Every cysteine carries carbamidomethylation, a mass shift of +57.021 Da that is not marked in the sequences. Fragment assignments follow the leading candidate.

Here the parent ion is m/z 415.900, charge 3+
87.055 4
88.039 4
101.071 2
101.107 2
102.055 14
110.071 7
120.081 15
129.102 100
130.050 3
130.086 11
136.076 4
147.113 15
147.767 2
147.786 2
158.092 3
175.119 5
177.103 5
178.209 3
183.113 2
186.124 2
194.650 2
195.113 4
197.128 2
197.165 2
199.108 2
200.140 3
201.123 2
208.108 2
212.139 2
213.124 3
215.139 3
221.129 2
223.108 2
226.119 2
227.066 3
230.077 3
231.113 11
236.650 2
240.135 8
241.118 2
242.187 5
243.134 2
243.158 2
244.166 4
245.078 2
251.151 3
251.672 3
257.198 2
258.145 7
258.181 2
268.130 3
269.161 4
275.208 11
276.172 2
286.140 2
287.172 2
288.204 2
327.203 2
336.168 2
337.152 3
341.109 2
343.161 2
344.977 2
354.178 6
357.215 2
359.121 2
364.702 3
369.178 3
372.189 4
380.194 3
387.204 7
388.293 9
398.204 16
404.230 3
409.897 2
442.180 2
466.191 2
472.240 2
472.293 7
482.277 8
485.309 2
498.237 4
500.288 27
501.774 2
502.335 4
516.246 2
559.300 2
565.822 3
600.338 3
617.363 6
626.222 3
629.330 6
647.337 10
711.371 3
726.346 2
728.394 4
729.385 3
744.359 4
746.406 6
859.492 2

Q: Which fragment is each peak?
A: 87.055: N immonium | 88.039: D immonium | 101.107: K immonium | 102.055: E immonium | 120.081: F immonium | 129.102: y1-H2O | 130.086: y1-NH3 | 147.113: y1 | 194.650: y3++ | 231.113: a2 | 243.158: y4-NH3++ | 251.672: y4++ | 257.198: y2-H2O | 258.181: y2-NH3 | 275.208: y2 | 287.172: y7+++ | 341.109: internal-EDN-H2O | 343.161: internal-DNL | 359.121: internal-EDN | 364.702: y6-H2O++ | 387.204: b3 | 388.293: y3 | 409.897: p-H2O+++ | 472.293: a4 | 482.277: b4-H2O | 485.309: y4-NH3 | 500.288: b4 | 502.335: y4 | 600.338: y5-NH3 | 617.363: y5 | 629.330: b5 | 726.346: b6-H2O | 728.394: y6-H2O | 729.385: y6-NH3 | 744.359: b6 | 746.406: y6 | 859.492: y7

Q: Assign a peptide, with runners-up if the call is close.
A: (-18.01)-EFKIEDNLKK
Probability: 99%